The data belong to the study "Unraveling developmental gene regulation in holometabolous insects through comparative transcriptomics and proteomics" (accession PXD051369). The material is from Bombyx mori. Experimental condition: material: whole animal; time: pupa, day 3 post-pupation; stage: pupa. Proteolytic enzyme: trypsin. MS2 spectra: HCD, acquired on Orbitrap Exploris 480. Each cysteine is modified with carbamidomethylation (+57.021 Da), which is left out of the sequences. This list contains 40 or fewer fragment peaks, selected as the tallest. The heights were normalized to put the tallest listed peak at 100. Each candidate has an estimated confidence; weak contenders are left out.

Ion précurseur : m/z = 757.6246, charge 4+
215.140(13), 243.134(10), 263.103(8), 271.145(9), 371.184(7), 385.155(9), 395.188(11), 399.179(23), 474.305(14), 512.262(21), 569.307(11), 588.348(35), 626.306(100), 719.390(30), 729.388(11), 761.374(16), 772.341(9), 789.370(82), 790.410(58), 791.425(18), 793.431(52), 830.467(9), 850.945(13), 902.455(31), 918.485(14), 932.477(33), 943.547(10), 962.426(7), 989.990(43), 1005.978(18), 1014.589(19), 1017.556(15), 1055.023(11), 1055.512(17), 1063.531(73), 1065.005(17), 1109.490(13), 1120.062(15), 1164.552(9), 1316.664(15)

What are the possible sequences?
HGGFLNYLFDYDLRPSDVQAMNSLVR
Chance of being right: 99%
Next best: none close

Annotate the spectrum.
- int FD, 263.103
- a4, 371.184
- b7^2, 395.188
- b4, 399.179
- y4, 474.305
- b5, 512.262
- y5, 588.348
- b6, 626.306
- y6, 719.390
- a7, 761.374
- b7-NH3, 772.341
- b7, 789.370
- y14^2, 793.431
- y15^2, 850.945
- b8, 902.455
- y8, 918.485
- y16^2, 932.477
- y17^2, 989.990
- b17^2, 1005.978
- y9, 1017.556
- b18^2, 1055.512
- y18^2, 1063.531
- y19^2, 1120.062
- b10, 1164.552
- y12, 1316.664